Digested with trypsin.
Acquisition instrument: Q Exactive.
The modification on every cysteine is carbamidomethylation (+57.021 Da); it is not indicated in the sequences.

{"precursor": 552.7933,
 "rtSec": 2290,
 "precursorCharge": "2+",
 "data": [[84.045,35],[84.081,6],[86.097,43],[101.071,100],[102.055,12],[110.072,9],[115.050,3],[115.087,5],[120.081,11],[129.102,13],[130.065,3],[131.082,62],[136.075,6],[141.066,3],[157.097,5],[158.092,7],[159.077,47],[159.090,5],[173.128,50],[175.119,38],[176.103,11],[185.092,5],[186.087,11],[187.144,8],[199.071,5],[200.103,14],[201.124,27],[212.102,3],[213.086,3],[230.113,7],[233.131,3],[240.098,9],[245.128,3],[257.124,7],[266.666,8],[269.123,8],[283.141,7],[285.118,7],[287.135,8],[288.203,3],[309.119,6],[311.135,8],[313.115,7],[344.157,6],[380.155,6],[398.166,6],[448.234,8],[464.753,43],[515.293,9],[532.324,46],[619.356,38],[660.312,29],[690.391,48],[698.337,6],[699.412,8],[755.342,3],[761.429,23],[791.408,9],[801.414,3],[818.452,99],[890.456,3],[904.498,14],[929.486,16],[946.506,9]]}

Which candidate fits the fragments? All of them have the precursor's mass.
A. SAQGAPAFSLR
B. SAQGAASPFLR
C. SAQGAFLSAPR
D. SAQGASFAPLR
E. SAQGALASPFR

Answer: B (SAQGAASPFLR). b and y ion matches: 9 for A, 11 for B, 8 for C, 9 for D and 8 for E.

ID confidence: 99%
Ion assignments:
84.045: immonium Q-NH3
86.097: immonium L/I
101.071: immonium Q
120.081: immonium F
131.082: a2
141.066: b2-H2O
157.097: internal SP-CO
158.092: y1-NH3
159.077: b2
175.119: y1
185.092: internal SP
186.087: internal QG
200.103: internal AQ
212.102: internal AAS-H2O
230.113: internal AAS
245.128: internal PF
257.124: internal AQG
269.123: b3-H2O
287.135: b3
288.203: y2
344.157: b4
398.166: b5-NH3
464.753: y9-H2O++
515.293: y4-NH3
532.324: y4
619.356: y5
690.391: y6
761.429: y7
818.452: y8
929.486: y9-NH3
946.506: y9